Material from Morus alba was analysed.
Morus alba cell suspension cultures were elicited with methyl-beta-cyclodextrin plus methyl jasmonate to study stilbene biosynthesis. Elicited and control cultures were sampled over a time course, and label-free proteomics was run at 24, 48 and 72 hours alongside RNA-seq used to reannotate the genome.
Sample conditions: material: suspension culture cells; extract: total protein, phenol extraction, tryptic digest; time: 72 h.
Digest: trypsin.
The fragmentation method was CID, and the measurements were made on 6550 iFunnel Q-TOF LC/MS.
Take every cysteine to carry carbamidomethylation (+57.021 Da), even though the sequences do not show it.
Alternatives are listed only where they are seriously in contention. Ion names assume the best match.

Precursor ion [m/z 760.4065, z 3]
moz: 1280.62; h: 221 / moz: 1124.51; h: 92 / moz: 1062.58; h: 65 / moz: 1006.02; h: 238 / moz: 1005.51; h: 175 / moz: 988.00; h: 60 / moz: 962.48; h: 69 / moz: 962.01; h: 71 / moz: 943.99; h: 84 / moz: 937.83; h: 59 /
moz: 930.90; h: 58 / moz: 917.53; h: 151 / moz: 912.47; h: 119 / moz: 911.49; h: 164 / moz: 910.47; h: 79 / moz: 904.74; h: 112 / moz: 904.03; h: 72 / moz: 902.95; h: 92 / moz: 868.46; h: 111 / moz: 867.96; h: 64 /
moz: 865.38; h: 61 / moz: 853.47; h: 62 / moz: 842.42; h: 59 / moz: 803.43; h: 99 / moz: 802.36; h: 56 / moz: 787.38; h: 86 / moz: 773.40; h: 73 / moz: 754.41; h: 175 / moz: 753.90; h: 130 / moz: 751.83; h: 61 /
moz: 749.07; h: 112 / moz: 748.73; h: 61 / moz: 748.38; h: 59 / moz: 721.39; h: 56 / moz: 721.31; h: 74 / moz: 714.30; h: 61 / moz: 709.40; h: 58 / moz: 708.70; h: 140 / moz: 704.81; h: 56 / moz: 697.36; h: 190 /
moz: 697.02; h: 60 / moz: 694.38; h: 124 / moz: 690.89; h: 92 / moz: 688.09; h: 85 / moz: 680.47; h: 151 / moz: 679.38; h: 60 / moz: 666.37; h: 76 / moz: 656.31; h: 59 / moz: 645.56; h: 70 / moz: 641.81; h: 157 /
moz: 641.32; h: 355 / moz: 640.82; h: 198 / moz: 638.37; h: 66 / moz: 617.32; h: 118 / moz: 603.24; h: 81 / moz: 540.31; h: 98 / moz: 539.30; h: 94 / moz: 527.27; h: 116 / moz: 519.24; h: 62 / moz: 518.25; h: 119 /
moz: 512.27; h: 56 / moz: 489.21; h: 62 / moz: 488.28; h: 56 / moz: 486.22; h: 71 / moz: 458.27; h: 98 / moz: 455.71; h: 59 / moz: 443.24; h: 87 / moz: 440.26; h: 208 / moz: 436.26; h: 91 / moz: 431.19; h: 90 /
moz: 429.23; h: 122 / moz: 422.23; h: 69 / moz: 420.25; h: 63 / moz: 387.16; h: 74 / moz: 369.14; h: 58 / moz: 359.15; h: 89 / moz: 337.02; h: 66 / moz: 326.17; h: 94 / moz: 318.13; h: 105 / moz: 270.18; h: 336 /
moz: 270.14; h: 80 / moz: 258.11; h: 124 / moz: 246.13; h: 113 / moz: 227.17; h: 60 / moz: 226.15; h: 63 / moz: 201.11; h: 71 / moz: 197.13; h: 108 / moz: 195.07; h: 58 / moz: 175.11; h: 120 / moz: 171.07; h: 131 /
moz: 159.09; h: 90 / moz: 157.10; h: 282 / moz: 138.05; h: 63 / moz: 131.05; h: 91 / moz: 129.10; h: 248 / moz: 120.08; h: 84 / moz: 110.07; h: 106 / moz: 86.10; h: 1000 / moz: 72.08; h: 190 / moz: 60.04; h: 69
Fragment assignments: imm(L/I) (86.10); b2 (270.18); b1 (157.10); a1 (129.10); y12 (1280.62); b4-H2O (440.26); y12^2 (640.82); imm(V) (72.08); y13^2 (697.36); p-H2O^3 (754.41); y19^2 (1005.51); y17^2 (911.49); y14^2 (753.90); b5-H2O (527.27); y16^2+i (868.46); imm(H) (110.07); TSE internal (318.13); y15^2 (803.43); y5 (539.30); y17-NH3^2 (902.95); b7 (773.40); y18^2 (962.01); imm(S) (60.04); y6 (638.37); y16^2 (867.96); y8 (853.47); b19-NH3^2 (988.00); b6-H2O (656.31)
Proposed peptide: (carb)-LISTSEVILPNSENTVGGHLR
Reliability: medium